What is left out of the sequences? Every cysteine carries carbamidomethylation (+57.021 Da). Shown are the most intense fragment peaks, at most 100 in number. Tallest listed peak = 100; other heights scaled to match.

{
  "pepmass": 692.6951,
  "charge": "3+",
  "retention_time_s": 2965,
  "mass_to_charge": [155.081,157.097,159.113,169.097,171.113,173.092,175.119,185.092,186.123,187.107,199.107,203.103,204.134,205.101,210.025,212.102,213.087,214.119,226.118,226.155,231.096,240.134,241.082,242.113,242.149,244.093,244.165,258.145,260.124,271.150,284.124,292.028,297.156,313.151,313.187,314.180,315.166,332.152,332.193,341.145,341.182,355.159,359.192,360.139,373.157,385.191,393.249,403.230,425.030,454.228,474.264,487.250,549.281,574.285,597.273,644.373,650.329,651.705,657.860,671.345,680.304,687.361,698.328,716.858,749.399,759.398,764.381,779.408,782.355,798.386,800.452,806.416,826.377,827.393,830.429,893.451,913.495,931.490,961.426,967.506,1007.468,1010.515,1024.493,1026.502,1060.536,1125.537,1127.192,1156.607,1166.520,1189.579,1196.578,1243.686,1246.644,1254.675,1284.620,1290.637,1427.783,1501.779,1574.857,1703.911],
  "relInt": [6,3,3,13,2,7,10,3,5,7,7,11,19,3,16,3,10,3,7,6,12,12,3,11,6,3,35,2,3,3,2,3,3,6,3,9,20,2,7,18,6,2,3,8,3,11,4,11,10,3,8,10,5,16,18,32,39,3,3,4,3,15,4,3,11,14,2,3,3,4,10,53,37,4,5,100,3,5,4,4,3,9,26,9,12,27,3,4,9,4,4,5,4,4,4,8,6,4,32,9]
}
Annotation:
y7: 644.373
y15: 1574.857
y3-NH3: 315.166
y2: 204.134
y8: 759.398
y4: 403.230
y7-NH3++: 314.180
y16: 1703.911
y5: 474.264
internal TEE: 360.139
b3-H2O: 226.118
y3: 332.193
y2-NH3: 187.107
internal GLA: 242.149
y2-H2O: 186.123
y18++: 967.506
b11: 1246.644
b13++: 716.858
internal AN[+0.9840]G: 244.093
y13++: 657.860
internal GLAA: 313.187
b4-H2O: 355.159
Candidate peptides:
#1 AATEEFIKRAEAN[+0.9840]GLAAQGK | possible, 50%
#2 AATEEFLKRAEAN[+0.9840]GLAAQGK | possible, 50%
Leucine and isoleucine cannot be told apart here.
Precursor neutral mass: 2075.063 Da

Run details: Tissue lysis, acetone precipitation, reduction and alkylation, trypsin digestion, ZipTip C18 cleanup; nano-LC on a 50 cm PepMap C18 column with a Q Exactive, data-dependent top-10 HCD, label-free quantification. The sample: organism: Carassius carassius. Cleavage enzyme: trypsin. Acquisition instrument: Q Exactive.